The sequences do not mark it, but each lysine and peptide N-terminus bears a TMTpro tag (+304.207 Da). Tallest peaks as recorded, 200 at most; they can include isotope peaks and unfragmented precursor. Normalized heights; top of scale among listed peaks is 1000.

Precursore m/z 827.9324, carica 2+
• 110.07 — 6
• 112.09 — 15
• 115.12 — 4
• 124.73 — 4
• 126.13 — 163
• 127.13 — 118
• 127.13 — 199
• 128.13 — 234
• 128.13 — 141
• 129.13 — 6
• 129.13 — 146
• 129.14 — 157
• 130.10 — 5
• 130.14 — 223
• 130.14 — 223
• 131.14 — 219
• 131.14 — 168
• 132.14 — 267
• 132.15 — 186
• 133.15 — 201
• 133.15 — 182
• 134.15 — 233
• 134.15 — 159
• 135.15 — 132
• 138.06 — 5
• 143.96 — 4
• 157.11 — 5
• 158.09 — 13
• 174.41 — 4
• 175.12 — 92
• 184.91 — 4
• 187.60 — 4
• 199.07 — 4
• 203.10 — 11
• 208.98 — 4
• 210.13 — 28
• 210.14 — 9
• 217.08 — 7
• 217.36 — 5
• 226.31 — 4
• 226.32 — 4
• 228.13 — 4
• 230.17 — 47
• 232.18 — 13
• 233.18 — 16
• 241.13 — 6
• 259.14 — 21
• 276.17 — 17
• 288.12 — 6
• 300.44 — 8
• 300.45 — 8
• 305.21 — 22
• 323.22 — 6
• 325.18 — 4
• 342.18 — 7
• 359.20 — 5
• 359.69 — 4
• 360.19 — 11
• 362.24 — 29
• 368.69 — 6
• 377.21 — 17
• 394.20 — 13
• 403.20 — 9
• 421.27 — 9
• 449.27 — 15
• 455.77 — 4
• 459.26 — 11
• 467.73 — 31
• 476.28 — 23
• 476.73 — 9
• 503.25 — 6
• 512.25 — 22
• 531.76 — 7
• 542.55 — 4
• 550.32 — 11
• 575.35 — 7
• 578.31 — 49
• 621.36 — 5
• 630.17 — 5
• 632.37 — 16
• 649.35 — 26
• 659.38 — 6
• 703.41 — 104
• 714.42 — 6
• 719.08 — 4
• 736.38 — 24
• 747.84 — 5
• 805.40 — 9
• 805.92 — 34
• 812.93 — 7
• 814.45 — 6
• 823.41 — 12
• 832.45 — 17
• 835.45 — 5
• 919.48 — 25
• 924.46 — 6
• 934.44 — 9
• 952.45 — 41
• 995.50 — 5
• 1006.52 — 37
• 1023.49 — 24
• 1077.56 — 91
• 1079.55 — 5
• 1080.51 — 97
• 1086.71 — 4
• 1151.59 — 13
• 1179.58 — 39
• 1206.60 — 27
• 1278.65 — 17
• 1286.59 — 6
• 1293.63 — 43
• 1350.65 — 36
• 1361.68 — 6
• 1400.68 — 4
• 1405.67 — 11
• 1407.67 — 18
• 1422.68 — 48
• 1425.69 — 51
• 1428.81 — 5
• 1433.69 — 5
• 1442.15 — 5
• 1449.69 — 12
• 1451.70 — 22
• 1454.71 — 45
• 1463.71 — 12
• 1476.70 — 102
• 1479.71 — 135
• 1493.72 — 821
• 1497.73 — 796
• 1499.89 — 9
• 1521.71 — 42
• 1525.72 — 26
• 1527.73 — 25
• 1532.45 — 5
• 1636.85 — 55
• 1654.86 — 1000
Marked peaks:
175.12,y1
276.17,y2
377.21,y3
476.28,y4
575.35,y5
632.37,y6
703.41,y7
832.45,y8
919.48,y9
1006.52,y10
1077.56,y11
1206.60,y12
1293.63,y13
362.24,b1
449.27,b2
578.31,b3
649.35,b4
736.38,b5
823.41,b6
952.45,b7
1023.49,b8
1080.51,b9
1179.58,b10
1278.65,b11
157.11,y1-H2O
158.09,y1-NH3
259.14,y2-NH3
359.20,y3-H2O
360.19,y3-NH3
459.26,y4-NH3
814.45,y8-H2O
805.40,b6-H2O
934.44,b7-H2O
1361.68,b12-H2O
421.27,a2
550.32,a3
621.36,a4
924.46,a7
995.50,a8
1151.59,a10
1654.86,precursor
228.13,internal-AGV
288.12,internal-SEA
112.09,Imm-R-NH3
305.21,cleaved tag
126.13,reporter
127.13,reporter
127.13,reporter
128.13,reporter
128.13,reporter
129.13,reporter
129.13,reporter
129.14,reporter
130.14,reporter
130.14,reporter
131.14,reporter
131.14,reporter
132.14,reporter
132.15,reporter
133.15,reporter
133.15,reporter
134.15,reporter
134.15,reporter
135.15,reporter
Best candidate: GSEASSEAGVVTTR
Posterior probability: 0.99
Monoisotopic mass: 1653.8494 Da | Matched intensity: 67% | Protein match: Myopalladin (MYPN, Q86TC9) | Organism: Homo sapiens | Order not shown by the fragments: none

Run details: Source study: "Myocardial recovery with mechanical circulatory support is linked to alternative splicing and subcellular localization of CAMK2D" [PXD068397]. Organism(s): Homo sapiens. enzyme=trypsin. The spectra were recorded on Q Exactive HF-X. Charge deconvolution was applied to those fragments whose charge was readable.